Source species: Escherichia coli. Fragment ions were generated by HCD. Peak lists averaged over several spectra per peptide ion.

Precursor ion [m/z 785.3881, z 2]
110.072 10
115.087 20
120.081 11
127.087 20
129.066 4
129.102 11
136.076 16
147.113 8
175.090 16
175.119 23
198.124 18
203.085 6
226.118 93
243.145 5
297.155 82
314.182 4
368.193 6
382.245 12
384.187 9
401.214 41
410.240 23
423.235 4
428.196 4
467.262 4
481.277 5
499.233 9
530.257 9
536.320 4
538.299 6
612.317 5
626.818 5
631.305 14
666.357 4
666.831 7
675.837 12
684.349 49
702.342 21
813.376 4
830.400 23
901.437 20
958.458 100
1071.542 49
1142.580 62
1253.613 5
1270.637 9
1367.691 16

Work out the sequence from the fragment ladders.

The precursor sits at m/z 785.3881 with charge 2+, so the neutral mass is 1568.762 Da.

y series (read from the C-terminus; start 19.018, water plus a proton):
y1 175.119: +156.101 = R
y3 401.214: +226.095 = a mass that would fit E + P
y4 530.257: +129.043 = E
y5 631.305: +101.048 = T
y6 702.342: +71.037 = A
y7 830.400: +128.058 = Q
y8 901.437: +71.037 = A
y9 958.458: +57.021 = G
y10 1071.542: +113.084 = L/I
y11 1142.580: +71.038 = A
y12 1270.637: +128.057 = Q
y13 1367.691: +97.054 = P
From the last y ion to the whole peptide (MH+): 202.08 = a mass that would fit A + M, or C + V, or D + S, or T + T

The b series goes from the N-terminus, and its starting value is a proton (1.007):
b2 203.085: +202.078 = a mass that would fit A + M, or C + V, or D + S, or T + T
b4 428.196: +225.111 = a mass that would fit P + Q
b5 499.233: +71.037 = A
b6 612.317: +113.084 = L/I

Partial sequence: [202.078 Da]PQALGAQATE[226.095 Da]R. L = Leu or Ile.

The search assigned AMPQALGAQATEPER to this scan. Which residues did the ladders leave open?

AM accounts for the 202.078 gap (calc. 202.078).
PE accounts for the 226.095 gap (calc. 226.095).
The whole peptide comes to 1568.762 Da, against 1568.762 measured.

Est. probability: 99%
Peak assignments:
958.46	y9+
226.12	int(PQ)
297.16	int(PQA)
1142.58	y11+
684.35	y13++
1071.54	y10+
401.21	y3+
175.12	y1+
830.40	y7+
410.24	int(PQAL)
702.34	y6+
901.44	y8+
198.12	int(PQ-CO)
1367.69	y13+
175.09	a2+
631.31	y5+
675.84	y13-NH3++
530.26	y4+
1270.64	y12+
499.23	b5+
384.19	y3-NH3+
538.30	int(PQALGA)
203.09	b2+
626.82	y12-H2O++
1253.61	y12-NH3+
612.32	b6+
813.38	y7-NH3+
428.20	b4+
129.07	int(GA)
467.26	int(PQALG)